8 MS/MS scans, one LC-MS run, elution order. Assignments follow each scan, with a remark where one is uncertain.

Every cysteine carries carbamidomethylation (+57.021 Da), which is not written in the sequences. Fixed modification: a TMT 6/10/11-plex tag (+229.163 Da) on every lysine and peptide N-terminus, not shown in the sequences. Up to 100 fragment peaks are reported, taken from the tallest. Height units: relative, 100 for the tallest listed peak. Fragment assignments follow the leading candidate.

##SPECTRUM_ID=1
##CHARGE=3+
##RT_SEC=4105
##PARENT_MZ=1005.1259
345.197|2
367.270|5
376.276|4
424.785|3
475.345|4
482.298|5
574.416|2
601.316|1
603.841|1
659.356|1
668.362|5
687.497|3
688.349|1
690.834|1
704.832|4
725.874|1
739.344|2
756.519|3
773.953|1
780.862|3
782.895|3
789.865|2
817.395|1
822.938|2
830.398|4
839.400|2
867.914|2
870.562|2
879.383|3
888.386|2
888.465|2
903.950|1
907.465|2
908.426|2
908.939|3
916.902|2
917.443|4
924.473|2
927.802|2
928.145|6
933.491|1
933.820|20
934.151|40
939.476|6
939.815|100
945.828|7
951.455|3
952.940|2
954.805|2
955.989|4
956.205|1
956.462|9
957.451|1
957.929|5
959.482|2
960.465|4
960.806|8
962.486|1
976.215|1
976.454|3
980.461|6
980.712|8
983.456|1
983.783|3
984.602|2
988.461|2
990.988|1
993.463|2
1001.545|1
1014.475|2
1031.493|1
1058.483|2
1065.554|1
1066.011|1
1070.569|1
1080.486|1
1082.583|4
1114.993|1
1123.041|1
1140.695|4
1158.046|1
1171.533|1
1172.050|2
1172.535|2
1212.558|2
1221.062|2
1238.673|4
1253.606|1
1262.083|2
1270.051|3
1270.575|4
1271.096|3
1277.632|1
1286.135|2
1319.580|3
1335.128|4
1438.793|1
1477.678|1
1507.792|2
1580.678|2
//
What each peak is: y1 +K (376.276), y2(2+) +K (367.270), y3(2+) +D (424.785), y4(2+) +D (482.298), y6(2+) +QD (603.841), y7(2+) +E (668.362), y8(2+) +D (725.874), y9(2+) +N (782.895), b3 +NQE (601.316), b4 +S (688.349), b6 +SI (888.465), b7 +L (1001.545), y7-H2O(2+) (659.356), y12-H3PO4(2+) (957.929), y13-H3PO4(2+) (1014.475), y16-H3PO4(2+) (1158.046), b8-H3PO4 (1070.569), b12-H3PO4 (1580.678), b18-H3PO4(2+) (1270.575)
Likeliest peptide: NQESSILS(+79.97)NS(+79.97)NDEQDDDKK, 90%

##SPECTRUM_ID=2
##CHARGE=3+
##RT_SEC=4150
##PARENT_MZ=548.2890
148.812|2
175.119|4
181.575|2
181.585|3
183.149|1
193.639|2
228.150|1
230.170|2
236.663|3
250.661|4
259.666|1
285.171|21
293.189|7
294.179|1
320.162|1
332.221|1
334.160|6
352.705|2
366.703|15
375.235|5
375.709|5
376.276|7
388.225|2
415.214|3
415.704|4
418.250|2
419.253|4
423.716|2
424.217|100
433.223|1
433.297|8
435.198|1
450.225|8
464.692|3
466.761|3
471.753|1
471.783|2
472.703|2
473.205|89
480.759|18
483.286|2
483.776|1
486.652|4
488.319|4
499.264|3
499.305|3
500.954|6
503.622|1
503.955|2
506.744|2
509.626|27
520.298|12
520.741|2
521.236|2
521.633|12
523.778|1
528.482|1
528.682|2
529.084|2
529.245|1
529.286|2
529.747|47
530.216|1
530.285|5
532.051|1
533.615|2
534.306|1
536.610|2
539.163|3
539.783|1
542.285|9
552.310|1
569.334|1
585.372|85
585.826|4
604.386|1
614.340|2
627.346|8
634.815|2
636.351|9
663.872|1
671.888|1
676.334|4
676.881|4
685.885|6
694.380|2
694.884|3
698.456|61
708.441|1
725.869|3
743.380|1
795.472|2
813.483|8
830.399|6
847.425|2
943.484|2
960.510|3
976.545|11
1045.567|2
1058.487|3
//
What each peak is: y1 +R (175.119), y3 +TV (375.235), y4 +I (488.319), y5 +P (585.372), y5(2+) (293.189), y6 +I (698.456), y7 +D (813.483), y8 +Y (976.545), b1(2+) +R (193.639), b2(2+) +N (250.661), b3(2+) +S(+79.97) (334.160), b5(2+) +YD (473.205), b6 +I (1058.487), b6(2+) (529.747), b8(2+) +PI (634.815), y7-H2O (795.472), y9-H3PO4 (1045.567), b2-NH3 (483.286), b3-H3PO4 (569.334), b3-H3PO4(2+) (285.171), b4-H3PO4(2+) (366.703), b5-H3PO4 (847.425), b5-H3PO4(2+) (424.217), b5-NH3(2+) (464.692), b6-H3PO4 (960.510), b6-H3PO4(2+) (480.759), b6-H2O(2+) (520.741), b6-NH3(2+) (521.236), b7-H3PO4(2+) (529.286), b8-H3PO4(2+) (585.826), b9-H3PO4(2+) (636.351), b9-H2O(2+) (676.334), b10-H3PO4(2+) (685.885), b10-H2O(2+) (725.869), p-H2O(3+) (542.285), cleaved tag (230.170)
Likeliest peptide: RNS(+79.97)YDIPITVR, 99%

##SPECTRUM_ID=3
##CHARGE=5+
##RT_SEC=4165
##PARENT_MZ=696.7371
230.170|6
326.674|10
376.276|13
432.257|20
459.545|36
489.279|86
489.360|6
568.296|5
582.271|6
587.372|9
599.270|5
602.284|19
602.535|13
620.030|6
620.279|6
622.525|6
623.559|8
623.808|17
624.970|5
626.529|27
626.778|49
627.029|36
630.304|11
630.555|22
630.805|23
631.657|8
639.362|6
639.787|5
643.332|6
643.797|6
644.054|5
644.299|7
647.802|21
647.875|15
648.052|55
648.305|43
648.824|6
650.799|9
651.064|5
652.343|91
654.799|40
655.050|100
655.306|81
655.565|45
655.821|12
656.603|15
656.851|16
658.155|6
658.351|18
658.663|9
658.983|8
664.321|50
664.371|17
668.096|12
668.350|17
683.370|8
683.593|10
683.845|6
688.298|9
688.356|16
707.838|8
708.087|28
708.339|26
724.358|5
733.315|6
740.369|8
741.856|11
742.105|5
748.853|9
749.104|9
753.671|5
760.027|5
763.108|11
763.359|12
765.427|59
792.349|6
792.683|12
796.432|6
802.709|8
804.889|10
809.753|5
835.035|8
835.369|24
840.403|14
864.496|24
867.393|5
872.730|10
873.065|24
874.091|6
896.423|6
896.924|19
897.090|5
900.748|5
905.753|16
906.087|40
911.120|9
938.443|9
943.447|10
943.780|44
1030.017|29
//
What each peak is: y4 (432.257), y5 +G (489.279), y6 +Y (652.343), y6(2+) (326.674), y7 +L (765.427), y8 +V (864.496), b10(2+) (740.369), b11(2+) +E (804.889), b17(3+) (792.349), b18(3+) +Q (835.035), b19(3+) +I (872.730), b20(3+) +V (905.753), b21(3+) +L (943.447), b13-H3PO4(2+) (896.423), cleaved tag (230.170), b17(3+) isotope (792.683), b19(3+) isotope (873.065), b20(3+) isotope (906.087)
Likeliest peptide: SIYEREETNQENS(+79.97)PNHHQIVLYGGSIR, 70%; else S(+79.97)IYEREETNQENSPNHHQIVLYGGSIR, 15%

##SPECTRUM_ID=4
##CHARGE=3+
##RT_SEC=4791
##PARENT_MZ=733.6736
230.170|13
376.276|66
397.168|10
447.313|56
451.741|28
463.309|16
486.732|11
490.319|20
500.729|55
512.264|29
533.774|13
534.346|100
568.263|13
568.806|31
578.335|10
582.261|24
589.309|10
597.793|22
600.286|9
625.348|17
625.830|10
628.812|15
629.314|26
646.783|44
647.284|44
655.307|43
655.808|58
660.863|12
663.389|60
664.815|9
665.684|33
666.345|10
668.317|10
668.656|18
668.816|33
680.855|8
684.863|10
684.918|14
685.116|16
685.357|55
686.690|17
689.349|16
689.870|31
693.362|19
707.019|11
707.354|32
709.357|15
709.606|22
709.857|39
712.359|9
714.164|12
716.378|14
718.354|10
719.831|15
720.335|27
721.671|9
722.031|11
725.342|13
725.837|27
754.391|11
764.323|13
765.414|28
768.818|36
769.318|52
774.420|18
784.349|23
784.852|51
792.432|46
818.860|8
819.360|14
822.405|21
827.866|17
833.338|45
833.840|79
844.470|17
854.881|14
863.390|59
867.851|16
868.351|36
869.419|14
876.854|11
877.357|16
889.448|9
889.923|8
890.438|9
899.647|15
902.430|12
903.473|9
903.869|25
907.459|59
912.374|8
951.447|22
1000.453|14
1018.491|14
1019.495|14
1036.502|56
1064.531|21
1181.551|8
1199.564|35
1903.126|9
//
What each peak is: y1 +K (376.276), y2 +A (447.313), y3 +S (534.346), y4 +E (663.389), y5 +E (792.432), y6 +D (907.459), y7 +E (1036.502), y8 +Y (1199.564), y8(2+) (600.286), y9(2+) +H (668.816), y10(2+) +V (718.354), b1 +S(+79.97) (397.168), b4 +YGF (764.323), b5 +V (863.390), b6 +H (1000.453), b6(2+) (500.729), b7(2+) +Y (582.261), b8(2+) +E (646.783), b10(2+) +DE (768.818), b11(2+) +E (833.338), b12(2+) +S (876.854), b13(2+) +A (912.374), y5-H2O (774.420), y6-H2O (889.448), y6-NH3 (890.438), y7-H2O (1018.491), y8-H2O (1181.551), b4-H3PO4 (666.345), b5-H3PO4 (765.414), b6-H3PO4(2+) (451.741), b8-H3PO4(2+) (597.793), b9-H3PO4(2+) (655.307), b10-H3PO4(2+) (719.831), b11-H3PO4(2+) (784.349), b12-H3PO4(2+) (827.866), b12-H2O(2+) (867.851), cleaved tag (230.170), b8(2+) isotope (647.284), b9-H3PO4(2+) isotope (655.808), b10(2+) isotope (769.318), b11(2+) isotope (833.840), b12(2+) isotope (877.357), y7-H2O isotope (1019.495)
Likeliest peptide: S(+79.97)YGFVHYEDEESAK, 99%

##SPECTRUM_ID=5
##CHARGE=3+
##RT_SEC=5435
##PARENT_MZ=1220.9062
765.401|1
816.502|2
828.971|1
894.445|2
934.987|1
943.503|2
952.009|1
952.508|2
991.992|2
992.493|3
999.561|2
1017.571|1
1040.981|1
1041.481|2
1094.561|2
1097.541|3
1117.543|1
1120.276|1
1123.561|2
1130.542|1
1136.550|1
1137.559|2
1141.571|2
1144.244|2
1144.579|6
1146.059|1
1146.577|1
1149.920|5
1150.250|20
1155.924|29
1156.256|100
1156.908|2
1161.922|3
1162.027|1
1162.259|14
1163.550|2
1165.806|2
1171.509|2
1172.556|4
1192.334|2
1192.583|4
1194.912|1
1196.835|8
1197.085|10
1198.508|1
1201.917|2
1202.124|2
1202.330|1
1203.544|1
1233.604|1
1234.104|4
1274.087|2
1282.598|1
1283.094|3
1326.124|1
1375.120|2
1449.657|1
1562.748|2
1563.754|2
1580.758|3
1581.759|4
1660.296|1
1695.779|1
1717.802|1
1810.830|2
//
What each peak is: y4 (765.401), y5 +E (894.445), y7 +TV (1094.561), y11 (1580.758), y12 +D (1695.779), y17(2+) (1282.598), b5 (1097.541), b11(2+) (1040.981), y11-H2O (1562.748), y17-H3PO4(2+) (1233.604), y17-NH3(2+) (1274.087), b5-H3PO4 (999.561), b11-H3PO4(2+) (991.992), b11-H3PO4(2+) isotope (992.493), b11(2+) isotope (1041.481), y17(2+) isotope (1283.094), y11-H2O isotope (1563.754), y11 isotope (1581.759)
Likeliest peptide: NKNS(+79.97)DKS(+79.97)ETNDEEEVTVEMEEK, 65%; else NKNS(+79.97)DKSET(+79.97)NDEEEVTVEMEEK, 25%

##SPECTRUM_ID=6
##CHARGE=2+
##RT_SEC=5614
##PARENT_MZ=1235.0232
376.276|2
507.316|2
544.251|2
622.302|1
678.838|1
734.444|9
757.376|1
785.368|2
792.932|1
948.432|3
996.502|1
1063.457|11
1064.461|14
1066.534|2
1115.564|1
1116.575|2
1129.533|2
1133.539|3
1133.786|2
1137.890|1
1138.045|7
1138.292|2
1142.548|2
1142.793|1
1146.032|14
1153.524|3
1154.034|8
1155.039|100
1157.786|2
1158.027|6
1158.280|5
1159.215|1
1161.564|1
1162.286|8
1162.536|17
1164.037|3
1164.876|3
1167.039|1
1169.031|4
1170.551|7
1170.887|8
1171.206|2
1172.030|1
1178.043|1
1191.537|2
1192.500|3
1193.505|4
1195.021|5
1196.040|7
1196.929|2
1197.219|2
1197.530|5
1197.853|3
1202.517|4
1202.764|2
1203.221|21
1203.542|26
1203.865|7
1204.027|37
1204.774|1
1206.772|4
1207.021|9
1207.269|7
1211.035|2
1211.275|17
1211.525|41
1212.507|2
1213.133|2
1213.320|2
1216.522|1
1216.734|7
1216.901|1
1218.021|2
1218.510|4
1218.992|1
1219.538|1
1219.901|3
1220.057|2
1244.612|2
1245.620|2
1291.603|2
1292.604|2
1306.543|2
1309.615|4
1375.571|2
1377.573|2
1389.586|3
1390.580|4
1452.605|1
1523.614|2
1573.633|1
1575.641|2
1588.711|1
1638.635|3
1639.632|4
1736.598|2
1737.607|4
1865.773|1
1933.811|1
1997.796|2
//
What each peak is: y1 +K (376.276), y2 +M (507.316), y4 +NI (734.444), y6 +M(+15.99)D (996.502), b3 +DYN (622.302), b4 +Y (785.368), b5 +Y (948.432), b6 +D (1063.457), b7 +E (1192.500), b8 +N (1306.543), b9-H3PO4 (1375.571), a4 (757.376), b6 isotope (1064.461), b7 isotope (1193.505)
Likeliest peptide: DYNYYDENS(+79.97)M(+15.99)DNIMK, 90%

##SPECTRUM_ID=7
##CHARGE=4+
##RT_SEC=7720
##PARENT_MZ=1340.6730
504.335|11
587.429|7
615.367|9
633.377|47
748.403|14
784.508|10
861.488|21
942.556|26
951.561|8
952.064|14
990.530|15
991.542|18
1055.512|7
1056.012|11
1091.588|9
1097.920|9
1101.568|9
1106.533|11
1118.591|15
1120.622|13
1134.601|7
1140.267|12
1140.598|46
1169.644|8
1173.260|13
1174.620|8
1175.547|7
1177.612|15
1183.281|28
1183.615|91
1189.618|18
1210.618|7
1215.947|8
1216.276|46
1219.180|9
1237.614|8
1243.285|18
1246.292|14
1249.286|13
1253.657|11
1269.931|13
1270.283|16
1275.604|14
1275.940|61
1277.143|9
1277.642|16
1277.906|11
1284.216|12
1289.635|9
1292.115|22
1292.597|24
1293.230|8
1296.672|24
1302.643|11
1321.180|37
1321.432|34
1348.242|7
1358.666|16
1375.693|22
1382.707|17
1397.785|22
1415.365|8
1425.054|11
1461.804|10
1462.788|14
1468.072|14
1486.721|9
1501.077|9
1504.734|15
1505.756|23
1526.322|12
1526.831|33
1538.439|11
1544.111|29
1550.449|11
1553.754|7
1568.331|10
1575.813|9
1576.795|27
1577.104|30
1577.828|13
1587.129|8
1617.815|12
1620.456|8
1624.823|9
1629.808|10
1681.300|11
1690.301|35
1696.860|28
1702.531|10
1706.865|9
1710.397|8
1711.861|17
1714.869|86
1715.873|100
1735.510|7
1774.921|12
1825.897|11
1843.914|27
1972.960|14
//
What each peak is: y2 +QK (504.335), y3 +E (633.377), y4 +D (748.403), y5 +L (861.488), y6 +E (990.530), y7 +Q (1118.591), y9 +QE (1375.693), y10 +E (1504.734), y11 +L (1617.815), y12 +P (1714.869), y13 +E (1843.914), y14 +E (1972.960), y15(2+) +H (1055.512), b1 +K (587.429), b6 (1253.657), b9 +IEE (1624.823), b10(2+) +K (991.542), b24(3+) (1215.947), y3-H2O (615.367), y7-NH3 (1101.568), y9-NH3 (1358.666), y10-H2O (1486.721), y12-H2O (1696.860), y13-H2O (1825.897), y19-H2O(2+) (1275.604), y26-NH3(2+) (1681.300), b3-H3PO4 (784.508), b10-H3PO4(2+) (942.556), b19-H3PO4(2+) (1461.804), b20-H3PO4(2+) (1526.322), y15(2+) isotope (1056.012), b20-H3PO4(2+) isotope (1526.831), y12 isotope (1715.873)
Likeliest peptide: KQS(+79.97)EEIIEEKPEEVVEQVEETHEEPLEQEQELDEQK, 99%

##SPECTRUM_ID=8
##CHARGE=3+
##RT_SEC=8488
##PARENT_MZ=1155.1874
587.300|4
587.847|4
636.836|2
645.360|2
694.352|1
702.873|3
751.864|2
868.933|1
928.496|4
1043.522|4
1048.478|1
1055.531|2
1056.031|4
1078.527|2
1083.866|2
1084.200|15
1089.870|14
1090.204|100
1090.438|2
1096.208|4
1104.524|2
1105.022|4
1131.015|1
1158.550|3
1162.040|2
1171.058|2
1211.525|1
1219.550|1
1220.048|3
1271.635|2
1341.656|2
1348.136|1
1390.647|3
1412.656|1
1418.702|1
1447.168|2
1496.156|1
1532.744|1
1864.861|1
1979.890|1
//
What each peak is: y6(2+) (636.836), y7(2+) +D (694.352), y8(2+) +D (751.864), b3 +NQD (587.300), b6 +LLD (928.496), b7 +D (1043.522), b8 +D (1158.550), b9 +I (1271.635), b10 +F (1418.702), b11 +N (1532.744), y6-H3PO4(2+) (587.847), y7-H3PO4(2+) (645.360), y8-H3PO4(2+) (702.873), y14-H3PO4(2+) (1104.524), y15-H3PO4(2+) (1162.040), y16-H3PO4(2+) (1219.550), y14-H3PO4(2+) isotope (1105.022), y16-H3PO4(2+) isotope (1220.048)
Likeliest peptide: NQDLLDDDIFNFS(+79.97)DDDNKEES(+79.97)K, 90%

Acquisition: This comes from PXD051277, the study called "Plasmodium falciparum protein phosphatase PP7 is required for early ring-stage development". The sample derives from Plasmodium falciparum 3D7. Conditions of this sample: strain: 3D7 DiCre PP7-HA:loxP; material: schizonts (saponin-lysed parasite pellet); medium: RPMI 1640 with Albumax II in human erythrocytes; extract: SMOAC phosphopeptide enrichment, basic reversed-phase fractionation; tmt channels: vehicle (DMSO) vs rapamycin-induced PP7 disruption, 5 each; fraction: fraction 4. The protease used was trypsin. Data were collected with CID fragmentation on Orbitrap Eclipse.